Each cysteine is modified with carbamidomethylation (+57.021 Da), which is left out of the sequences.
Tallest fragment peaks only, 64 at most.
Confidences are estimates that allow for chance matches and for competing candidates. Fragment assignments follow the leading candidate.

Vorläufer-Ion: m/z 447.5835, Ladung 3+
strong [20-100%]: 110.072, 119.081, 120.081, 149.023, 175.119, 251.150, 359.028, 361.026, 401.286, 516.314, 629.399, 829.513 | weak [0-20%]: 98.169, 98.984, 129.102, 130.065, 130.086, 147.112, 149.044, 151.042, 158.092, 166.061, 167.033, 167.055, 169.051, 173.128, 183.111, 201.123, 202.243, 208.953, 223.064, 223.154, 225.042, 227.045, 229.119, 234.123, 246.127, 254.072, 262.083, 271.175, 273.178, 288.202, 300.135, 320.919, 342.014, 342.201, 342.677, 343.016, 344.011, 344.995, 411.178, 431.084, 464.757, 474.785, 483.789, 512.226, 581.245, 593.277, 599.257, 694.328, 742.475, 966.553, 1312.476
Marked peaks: 516.314 (y4) | 401.286 (y3) | 829.513 (y7) | 110.072 (imm. H) | 629.399 (y5) | 175.119 (y1) | 251.150 (LH internal) | 288.202 (y2) | 599.257 (b5) | 742.475 (y6) | 581.245 (b5-H2O) | 271.175 (y2-NH3) | 173.128 (SI-CO internal) | 158.092 (y1-NH3) | 229.119 (LD internal) | 201.123 (SI internal) | 262.083 (b2) | 411.178 (CLH internal) | 474.785 (y8-H2O²⁺) | 512.226 (b4) | 183.111 (SI-H2O internal) | 966.553 (y8) | 694.328 (b6-H2O) | 223.154 (LH-CO internal) | 483.789 (y8²⁺) | 342.201 (ILD internal) | 300.135 (b5²⁺)
Best hit: TCLHSILDILR (confident)
Elemental formula: C58H101N17O17S | Calculated mass: 1339.7282 Da | Precursor mass error: +0.3 ppm | Bonds covered: 9 of 10 | Stretches of unproven order: T1-C2

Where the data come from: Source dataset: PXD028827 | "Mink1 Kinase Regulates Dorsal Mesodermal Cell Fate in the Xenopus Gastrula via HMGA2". Taxon: Xenopus tropicalis. Uninjected control and mink1 CRISPR (crispant) embryos were collected at gastrula stages 10, 11.5 and 12 (stage 12 crispants split into phenotypic and normal-looking embryos) for proteomics to find mink1 targets, each sample analysed as an enriched fraction and its flow-through. Recorded for this sample: material: whole embryo lysate, soluble fraction; genotype: mink1 crispant; treatment: Cas9 with mink1 sgRNA injection; time: stage 10. The mass spectrometer used for acquisition was LTQ Orbitrap Elite.